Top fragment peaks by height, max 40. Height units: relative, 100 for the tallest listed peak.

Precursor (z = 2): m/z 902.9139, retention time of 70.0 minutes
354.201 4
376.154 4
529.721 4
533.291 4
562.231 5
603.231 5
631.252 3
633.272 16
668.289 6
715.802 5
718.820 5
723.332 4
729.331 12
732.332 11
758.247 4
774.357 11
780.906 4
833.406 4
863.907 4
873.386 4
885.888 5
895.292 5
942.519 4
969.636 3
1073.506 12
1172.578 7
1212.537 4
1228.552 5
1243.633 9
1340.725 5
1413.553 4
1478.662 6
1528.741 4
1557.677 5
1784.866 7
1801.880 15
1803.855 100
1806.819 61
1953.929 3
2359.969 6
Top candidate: M[+15.9949]EVWAVGDPSEEQLAK, very likely, 90%
Modifications: oxidation on M1
Elemental formula: C78H121N19O28S
Precursor mass error: -12.0 ppm
Intensity explained: 17%
Cleavages seen: 5 of 15
Source protein: MTOR-associated protein MEAK7 (MEAK7, Q6P9B6)
Protein positions: 406-421
Species: Homo sapiens
Identified fragments: y10 1073.51, y11 1172.58, y12 1243.63, y14 1528.74, b3 376.15, b4 562.23, b5 633.27, b6 732.33

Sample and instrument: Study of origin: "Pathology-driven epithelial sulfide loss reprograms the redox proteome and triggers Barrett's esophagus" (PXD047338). Sampled organism(s): Homo sapiens. The digestion used trypsin. The instrument used was timsTOF Pro 2.